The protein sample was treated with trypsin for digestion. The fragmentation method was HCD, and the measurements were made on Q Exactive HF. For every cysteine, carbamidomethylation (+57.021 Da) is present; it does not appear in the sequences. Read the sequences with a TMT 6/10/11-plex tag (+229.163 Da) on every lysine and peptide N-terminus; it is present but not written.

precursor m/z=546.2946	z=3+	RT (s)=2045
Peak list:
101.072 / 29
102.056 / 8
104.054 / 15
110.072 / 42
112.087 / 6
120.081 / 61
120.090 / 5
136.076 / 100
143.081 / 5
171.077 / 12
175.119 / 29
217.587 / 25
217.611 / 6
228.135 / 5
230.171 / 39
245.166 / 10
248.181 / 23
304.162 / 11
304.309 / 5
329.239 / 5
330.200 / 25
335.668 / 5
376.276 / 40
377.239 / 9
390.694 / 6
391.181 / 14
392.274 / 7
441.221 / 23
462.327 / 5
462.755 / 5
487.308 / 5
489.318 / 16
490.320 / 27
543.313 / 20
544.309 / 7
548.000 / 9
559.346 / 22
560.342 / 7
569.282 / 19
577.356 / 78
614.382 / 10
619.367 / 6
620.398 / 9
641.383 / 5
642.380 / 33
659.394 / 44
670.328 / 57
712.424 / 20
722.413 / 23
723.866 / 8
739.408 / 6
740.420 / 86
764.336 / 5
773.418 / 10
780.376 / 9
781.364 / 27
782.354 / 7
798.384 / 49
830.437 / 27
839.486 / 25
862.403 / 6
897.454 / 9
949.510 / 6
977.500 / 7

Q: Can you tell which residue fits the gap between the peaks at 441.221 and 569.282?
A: The match is glutamine (Q): gap 128.061, residue mass 128.059.

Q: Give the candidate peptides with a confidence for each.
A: FLSYVQTQHER - 99%

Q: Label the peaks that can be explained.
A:
175.119  y1
304.162  y2
441.221  y3
569.282  y4
670.328  y5
335.668  y5++
798.384  y6
897.454  y7
377.239  b1
490.320  b2
577.356  b3
740.420  b4
839.486  b5
780.376  y6-H2O
781.364  y6-NH3
390.694  y6-H2O++
391.181  y6-NH3++
559.346  b3-H2O
722.413  b4-H2O
462.327  a2
712.424  a4
228.135  int. VQ
101.072  Q immonium
102.056  E immonium
110.072  H immonium
112.087  R-NH3 immonium
120.081  F immonium
136.076  Y immonium
230.171  intact tag

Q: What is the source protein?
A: 2-methoxy-6-polyprenyl-1,4-benzoquinol methylase, mitochondrial (Coq5, Q4G064), residues 124 to 134 (not unique: other genes encoding it, 1).